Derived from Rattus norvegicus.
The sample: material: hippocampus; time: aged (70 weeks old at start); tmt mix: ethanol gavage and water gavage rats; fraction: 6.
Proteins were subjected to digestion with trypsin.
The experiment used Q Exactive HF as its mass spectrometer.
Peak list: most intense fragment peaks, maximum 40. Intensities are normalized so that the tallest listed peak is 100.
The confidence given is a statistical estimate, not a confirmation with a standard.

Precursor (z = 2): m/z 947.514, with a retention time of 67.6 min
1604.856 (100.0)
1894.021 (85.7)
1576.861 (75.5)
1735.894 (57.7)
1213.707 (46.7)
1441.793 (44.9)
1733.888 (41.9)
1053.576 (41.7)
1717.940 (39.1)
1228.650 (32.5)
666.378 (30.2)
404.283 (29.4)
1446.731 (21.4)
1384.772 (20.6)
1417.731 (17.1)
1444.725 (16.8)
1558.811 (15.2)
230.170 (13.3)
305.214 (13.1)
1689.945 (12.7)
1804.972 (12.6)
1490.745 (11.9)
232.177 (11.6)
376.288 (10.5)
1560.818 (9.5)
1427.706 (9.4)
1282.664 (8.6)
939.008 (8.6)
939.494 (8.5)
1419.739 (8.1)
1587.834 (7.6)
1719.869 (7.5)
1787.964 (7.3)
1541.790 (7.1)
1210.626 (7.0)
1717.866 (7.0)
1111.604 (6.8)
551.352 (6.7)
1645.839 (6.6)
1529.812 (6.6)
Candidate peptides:
* [TMTpro]-VFDK[TMTpro]DGNGYISA (prob. 0.99)
Mods: a TMTpro tag on the N-terminus and a TMTpro tag on K4
Elemental formula: C73[13C]14H134N16[15N]4O26
Theoretical neutral mass: 1893.0129 Da
Matched intensity: 64%
Bond coverage: 9 of 11
Observed mass: 1893.013 Da
Termini: one end was not made by the enzyme
Ions assigned:
y9	1228.650
y11	1490.745
b1	404.283
b2	551.352
b3	666.378
b5	1213.707
b7	1384.772
b8	1441.793
b9	1604.856
b10	1717.940
b11	1804.972
b9-NH3	1587.834
a1	376.288
a9	1576.861
a10	1689.945
precursor-NH3++	939.008
precursor	1894.021
cleaved tag	305.214